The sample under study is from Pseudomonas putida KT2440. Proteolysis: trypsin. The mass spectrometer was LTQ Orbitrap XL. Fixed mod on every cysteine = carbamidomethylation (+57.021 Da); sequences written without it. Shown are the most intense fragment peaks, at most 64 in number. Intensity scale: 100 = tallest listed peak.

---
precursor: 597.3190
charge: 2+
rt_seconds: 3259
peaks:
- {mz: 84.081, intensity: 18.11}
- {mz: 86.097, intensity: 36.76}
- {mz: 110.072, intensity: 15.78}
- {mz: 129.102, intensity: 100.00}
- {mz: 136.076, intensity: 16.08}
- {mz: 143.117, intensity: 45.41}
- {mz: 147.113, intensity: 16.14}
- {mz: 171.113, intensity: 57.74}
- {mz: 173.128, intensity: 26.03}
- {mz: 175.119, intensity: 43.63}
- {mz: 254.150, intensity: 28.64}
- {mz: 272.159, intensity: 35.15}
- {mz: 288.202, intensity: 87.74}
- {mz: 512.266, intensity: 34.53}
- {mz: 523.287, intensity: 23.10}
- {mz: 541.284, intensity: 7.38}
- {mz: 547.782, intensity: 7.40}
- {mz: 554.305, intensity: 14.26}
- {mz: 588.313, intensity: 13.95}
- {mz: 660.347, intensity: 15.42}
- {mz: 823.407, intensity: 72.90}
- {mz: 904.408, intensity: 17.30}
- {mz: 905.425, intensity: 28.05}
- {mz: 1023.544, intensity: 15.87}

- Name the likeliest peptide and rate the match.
    VATVYHAAAYK | confident, 99%

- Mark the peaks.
  84.081 imm K-17, 110.072 imm H, 129.102 y1-18, 136.076 imm Y, 143.117 a2, 147.113 y1, 171.113 b2, 254.150 b3-18, 272.159 b3, 512.266 y9^2+, 523.287 y5, 547.782 y10^2+, 588.313 prec-18^2+, 660.347 y6, 823.407 y7